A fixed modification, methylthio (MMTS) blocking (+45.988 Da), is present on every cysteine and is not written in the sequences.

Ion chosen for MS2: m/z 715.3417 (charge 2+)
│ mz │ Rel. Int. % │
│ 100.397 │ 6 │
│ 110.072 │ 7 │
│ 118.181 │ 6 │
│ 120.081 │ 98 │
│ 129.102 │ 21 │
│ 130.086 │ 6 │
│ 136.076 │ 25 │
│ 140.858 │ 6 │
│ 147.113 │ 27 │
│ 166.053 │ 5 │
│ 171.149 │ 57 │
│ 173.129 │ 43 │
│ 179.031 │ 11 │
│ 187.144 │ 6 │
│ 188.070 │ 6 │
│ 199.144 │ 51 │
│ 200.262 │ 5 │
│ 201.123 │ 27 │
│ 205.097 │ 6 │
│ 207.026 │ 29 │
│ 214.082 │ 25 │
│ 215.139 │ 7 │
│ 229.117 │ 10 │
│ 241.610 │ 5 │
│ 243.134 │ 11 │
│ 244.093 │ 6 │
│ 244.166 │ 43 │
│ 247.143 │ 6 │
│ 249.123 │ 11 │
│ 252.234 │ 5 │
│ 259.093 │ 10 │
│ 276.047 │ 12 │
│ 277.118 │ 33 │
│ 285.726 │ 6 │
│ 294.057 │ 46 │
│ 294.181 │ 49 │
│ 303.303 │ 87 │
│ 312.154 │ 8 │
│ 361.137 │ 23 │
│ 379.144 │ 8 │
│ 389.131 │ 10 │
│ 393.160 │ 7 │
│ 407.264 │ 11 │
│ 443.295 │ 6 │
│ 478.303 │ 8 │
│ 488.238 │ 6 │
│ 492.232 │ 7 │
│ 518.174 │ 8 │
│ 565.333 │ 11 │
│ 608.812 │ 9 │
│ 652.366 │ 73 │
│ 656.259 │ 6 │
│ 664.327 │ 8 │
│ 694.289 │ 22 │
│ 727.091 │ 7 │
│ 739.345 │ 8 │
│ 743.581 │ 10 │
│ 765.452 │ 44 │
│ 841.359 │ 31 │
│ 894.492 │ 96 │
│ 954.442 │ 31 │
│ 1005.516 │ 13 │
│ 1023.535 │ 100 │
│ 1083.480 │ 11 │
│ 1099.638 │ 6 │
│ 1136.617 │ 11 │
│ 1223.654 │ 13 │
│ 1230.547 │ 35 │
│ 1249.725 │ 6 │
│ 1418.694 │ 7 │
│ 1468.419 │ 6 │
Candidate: GCSLEELSSAIFK, probability 99%
Chemical formula: C61H100N14O21S2
Precursor error: +4.2 ppm
Share of listed intensity explained: 53%
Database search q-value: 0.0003
Protein: Unconventional myosin-XVIIIa (Myo18a, Q9JMH9)
Position in protein: 703-715
Measured neutral mass: 1428.669 Da
Termini: one end was not made by the enzyme
Order not shown by the fragments: G1-C2
Fragment matches: 147.113 y(1); 294.181 y(2); 407.264 y(3); 478.303 y(4); 565.333 y(5); 652.366 y(6); 765.452 y(7); 894.492 y(8); 1023.535 y(9); 1136.617 y(10); 1223.654 y(11); 207.026 b(2); 294.057 b(3); 129.102 y(1)-H2O; 130.086 y(1)-NH3; 1005.516 y(9)-H2O; 276.047 b(3)-H2O; 389.131 b(4)-H2O; 518.174 b(5)-H2O; 179.031 a(2); 173.129 SL-CO internal; 201.123 SL internal; 215.139 LE-CO internal; 243.134 LE internal; 259.093 EE internal; 120.081 Imm-F

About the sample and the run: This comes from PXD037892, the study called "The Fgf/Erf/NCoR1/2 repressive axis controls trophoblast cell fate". Source species: Mus musculus. Enzyme used for proteolysis: trypsin. The experiment used HCD for fragmentation.